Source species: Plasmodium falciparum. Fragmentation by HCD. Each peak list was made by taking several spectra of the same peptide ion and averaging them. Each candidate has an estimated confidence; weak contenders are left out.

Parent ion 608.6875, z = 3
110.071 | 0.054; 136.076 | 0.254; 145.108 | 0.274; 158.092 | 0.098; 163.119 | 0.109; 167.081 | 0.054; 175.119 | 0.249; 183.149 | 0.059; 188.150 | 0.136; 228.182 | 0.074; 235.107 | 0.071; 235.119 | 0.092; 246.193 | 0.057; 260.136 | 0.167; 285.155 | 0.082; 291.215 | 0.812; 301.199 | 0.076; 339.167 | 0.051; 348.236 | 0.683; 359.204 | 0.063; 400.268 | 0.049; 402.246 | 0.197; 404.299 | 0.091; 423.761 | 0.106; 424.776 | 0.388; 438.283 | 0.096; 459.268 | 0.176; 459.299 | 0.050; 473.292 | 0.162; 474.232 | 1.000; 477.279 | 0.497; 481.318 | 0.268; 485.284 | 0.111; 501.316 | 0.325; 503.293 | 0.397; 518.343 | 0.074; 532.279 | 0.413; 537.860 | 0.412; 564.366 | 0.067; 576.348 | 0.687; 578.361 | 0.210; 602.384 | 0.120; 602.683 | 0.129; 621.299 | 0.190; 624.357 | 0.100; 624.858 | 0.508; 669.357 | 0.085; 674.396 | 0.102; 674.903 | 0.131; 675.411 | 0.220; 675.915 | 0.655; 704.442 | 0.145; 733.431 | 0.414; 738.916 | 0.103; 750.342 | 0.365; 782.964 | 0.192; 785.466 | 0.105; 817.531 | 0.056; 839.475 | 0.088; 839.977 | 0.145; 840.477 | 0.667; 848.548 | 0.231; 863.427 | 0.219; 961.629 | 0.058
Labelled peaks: 474.232 = b3+; 291.215 = y1+; 576.348 = y4+; 348.236 = y2+; 675.915 = y9++; 624.858 = b8++; 477.279 = y3+; 733.431 = y10++; 537.860 = y7++; 503.293 = internal-FELI; 424.776 = y5++; 750.342 = b5+; 501.316 = internal-K[+144.1021]VE; 145.108 = tag ion; 481.318 = y6++; 848.548 = y5+; 863.427 = b6+; 782.964 = y11++; 621.299 = b4+; 459.268 = y3-H2O+; 260.136 = b1+; 674.903 = b9++ isotope; 602.683 = parent-H2O+++; 602.384 = y8++; 738.916 = b10++; 674.396 = b9++; 359.204 = b2+; 961.629 = y6+
Putative IDs:
  [+144.1021]-DVDFELIK[+144.1021]VEGK[+144.1021] (confident, 99%)
Modified residues: an iTRAQ 4-plex tag on the N-terminus, an iTRAQ 4-plex tag on K8 and an iTRAQ 4-plex tag on K12 | Share of listed intensity explained: 67% | Bonds covered: 11 of 11 | Residues whose order the peaks leave open: none